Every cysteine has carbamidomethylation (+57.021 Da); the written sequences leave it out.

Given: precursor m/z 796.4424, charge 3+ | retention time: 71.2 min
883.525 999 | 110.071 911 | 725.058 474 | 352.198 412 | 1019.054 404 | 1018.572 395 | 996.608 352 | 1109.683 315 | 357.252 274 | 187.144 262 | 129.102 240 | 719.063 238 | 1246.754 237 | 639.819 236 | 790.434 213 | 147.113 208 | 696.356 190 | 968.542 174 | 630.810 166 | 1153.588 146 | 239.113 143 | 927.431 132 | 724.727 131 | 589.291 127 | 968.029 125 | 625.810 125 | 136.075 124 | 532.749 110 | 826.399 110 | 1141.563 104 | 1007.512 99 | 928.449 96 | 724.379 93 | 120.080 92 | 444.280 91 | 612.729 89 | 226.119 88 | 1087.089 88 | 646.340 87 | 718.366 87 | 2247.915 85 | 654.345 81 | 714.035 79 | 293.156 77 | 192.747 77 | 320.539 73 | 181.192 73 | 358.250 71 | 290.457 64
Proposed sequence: TLHTTASNW[Oxidation]LHLIPQTLSPLK - 0.70
Neutral mass: 2386.305 Da
Peak assignments: 110.071 is H immonium | 129.102 is y1-H2O | 147.113 is y1 | 187.144 is a2 | 226.119 is internal PQ | 239.113 is internal HT | 352.198 is b3 | 357.252 is y3 | 444.280 is y4 | 630.810 is b11-H2O(2+) | 639.819 is b11(2+) | 696.356 is b12(2+) | 725.058 is y19(3+) | 790.434 is parent-H2O(3+) | 826.399 is b8 | 883.525 is y8 | 968.029 is y17(2+) | 996.608 is y9 | 1007.512 is b18-NH3(2+) | 1018.572 is y18(2+) | 1087.089 is y19(2+) | 1109.683 is y10 | 1141.563 is b10 | 1246.754 is y11

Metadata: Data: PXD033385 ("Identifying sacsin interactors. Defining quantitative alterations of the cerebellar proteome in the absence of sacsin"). Species listed for the study: Homo sapiens and Mus musculus. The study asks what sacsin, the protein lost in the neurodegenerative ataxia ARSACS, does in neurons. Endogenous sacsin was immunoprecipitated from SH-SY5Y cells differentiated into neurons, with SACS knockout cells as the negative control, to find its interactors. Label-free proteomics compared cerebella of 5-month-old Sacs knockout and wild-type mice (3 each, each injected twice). Protease used: trypsin. The experiment used HCD for fragmentation.